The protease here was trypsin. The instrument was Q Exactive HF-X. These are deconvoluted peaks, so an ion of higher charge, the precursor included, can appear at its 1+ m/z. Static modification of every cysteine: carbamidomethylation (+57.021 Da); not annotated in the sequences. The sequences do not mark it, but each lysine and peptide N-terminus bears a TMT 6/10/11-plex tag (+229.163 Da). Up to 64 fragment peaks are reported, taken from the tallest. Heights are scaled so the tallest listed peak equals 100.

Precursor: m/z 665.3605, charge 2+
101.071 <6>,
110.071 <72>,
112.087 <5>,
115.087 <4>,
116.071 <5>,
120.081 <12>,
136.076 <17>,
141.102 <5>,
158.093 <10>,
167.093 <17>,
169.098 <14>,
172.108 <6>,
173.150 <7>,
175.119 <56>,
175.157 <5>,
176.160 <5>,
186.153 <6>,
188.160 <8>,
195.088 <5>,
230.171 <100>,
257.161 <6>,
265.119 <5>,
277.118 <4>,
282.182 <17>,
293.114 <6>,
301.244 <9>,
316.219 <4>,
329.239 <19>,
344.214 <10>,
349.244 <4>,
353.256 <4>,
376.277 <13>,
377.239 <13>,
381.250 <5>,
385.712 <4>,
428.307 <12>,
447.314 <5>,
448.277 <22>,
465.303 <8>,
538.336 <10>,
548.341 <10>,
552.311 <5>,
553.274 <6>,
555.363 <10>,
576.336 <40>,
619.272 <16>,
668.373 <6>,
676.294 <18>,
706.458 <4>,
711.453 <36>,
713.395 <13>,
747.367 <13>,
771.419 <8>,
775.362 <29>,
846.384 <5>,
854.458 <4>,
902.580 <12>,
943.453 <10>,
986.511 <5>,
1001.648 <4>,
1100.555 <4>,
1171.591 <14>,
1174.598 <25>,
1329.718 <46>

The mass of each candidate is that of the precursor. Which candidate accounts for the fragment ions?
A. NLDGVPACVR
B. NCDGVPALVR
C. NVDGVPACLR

B, sequence NCDGVPALVR. Matched b and y ions: 3 for A, 9 for B and 3 for C.

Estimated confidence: very high
Labelled peaks:
mz,ion
175.119,y(1)
555.363,y(5)
711.453,y(7)
986.511,y(9)
344.214,b(1)
619.272,b(3)
676.294,b(4)
775.362,b(5)
943.453,b(7)
158.093,y(1)-NH3
257.161,y(2)-NH3
538.336,y(5)-NH3
316.219,a(1)
747.367,a(5)
1329.718,p
282.182,int. PAL
381.250,int. VPAL
112.087,R-NH3 immonium
230.171,cleaved tag